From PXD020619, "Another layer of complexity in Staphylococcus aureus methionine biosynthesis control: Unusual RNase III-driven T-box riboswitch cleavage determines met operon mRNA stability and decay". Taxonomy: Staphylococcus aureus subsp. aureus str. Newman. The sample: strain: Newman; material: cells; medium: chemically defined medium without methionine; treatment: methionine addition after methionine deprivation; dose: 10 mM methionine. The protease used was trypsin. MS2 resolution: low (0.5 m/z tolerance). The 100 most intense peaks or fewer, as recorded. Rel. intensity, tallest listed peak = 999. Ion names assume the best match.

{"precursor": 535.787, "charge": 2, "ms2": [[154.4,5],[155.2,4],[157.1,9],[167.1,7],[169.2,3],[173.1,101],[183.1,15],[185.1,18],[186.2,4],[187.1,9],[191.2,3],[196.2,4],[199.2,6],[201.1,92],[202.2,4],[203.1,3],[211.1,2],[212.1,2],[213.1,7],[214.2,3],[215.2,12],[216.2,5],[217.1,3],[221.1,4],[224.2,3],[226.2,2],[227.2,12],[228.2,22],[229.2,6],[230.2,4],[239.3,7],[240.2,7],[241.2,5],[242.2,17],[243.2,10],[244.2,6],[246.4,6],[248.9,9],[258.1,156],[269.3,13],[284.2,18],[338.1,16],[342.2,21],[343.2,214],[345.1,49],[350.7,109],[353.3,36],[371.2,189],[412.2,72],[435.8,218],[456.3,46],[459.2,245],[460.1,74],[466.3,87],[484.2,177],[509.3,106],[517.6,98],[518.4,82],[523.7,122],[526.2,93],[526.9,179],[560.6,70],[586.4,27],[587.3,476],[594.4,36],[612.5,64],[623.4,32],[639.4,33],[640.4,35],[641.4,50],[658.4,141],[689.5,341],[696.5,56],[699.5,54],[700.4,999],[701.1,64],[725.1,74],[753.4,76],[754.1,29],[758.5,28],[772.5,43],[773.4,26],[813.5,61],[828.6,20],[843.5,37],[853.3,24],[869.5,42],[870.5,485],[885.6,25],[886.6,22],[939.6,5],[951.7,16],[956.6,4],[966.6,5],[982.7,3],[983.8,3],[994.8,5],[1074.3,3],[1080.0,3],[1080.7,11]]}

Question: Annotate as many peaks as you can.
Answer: 345.1 y2 +C[Carbamidomethyl]R[Label:13C(6)15N(4)] | 459.2 y3 +N | 587.3 y4 +Q | 700.4 y5 +L | 350.7 y5++ | 813.5 y6 +I | 870.5 y7 +G | 435.8 y7++ | 201.1 b2 +SL | 258.1 b3 +G | 371.2 b4 +I | 484.2 b5 +L | 612.5 b6 +Q | 853.3 y7-NH3 | 353.3 b4-H2O | 466.3 b5-H2O | 594.4 b6-H2O | 869.5 b8-NH3 | 173.1 a2 | 343.2 a4 | 456.3 a5 | 526.9 precursor-H2O++ | 460.1 y3 13C

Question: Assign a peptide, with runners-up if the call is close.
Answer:
  SLGILQNC[Carbamidomethyl]R[Label:13C(6)15N(4)] (very strong)

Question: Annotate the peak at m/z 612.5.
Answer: At m/z 612.5: b6, corresponding to the first 6 residues (SLGILQ), charge 1+.

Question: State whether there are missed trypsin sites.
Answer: Zero.

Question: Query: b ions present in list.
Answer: b2, b3, b4, b5 and b6.